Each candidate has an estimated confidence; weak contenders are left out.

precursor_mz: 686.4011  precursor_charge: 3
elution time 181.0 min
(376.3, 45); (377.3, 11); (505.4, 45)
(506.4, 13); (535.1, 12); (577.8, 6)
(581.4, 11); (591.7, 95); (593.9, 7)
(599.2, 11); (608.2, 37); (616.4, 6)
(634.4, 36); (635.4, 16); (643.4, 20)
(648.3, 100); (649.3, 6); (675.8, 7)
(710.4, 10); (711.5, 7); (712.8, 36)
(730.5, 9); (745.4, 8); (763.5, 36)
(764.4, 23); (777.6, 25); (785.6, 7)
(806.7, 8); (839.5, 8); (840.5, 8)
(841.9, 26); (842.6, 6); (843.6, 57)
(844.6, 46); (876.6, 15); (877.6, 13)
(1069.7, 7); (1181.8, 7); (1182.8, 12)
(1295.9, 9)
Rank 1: [+229.1629]-TQLASLPQIIEEEK[+229.1629] (secure)
Modified residues: a TMT 6/10/11-plex tag on the N-terminus and a TMT 6/10/11-plex tag on K14; Calculated monoisotopic mass: 2056.1822 Da; Mass error: -0.3 ppm; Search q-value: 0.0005; Taxon: Homo sapiens
Annotation: 648.3 [b10++], 591.7 [b9++], 843.6 [b6], 376.3 [y1], 505.4 [y2], 608.2 [y8++], 712.8 [b11++], 763.5 [y4], 634.4 [y3], 841.9 [b13++], 764.4 [y4 isotope], 643.4 [b4], 635.4 [y3 isotope], 876.6 [y5], 506.4 [y2 isotope], 535.1 [b8++], 377.3 [y1 isotope], 730.5 [b5], 745.4 [y4-H2O], 1181.8 [b9], 616.4 [y3-H2O]

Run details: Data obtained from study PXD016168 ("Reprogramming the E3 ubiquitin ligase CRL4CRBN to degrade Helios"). The sample under study is from Homo sapiens. The sample: run type: fraction series; strain: Jurkat; material: cells; health: T-cell acute lymphoblastic leukemia cell line; time: 4 hours; tmt channels: vehicle (DMSO) x3, ALV1 1 µM, ALV2 1 µM; fraction: 22. The proteins were cleaved with trypsin. Mass spectrometer Orbitrap Fusion Lumos, fragmentation CID. Fragments were measured at unit resolution, so match them within 0.5 m/z.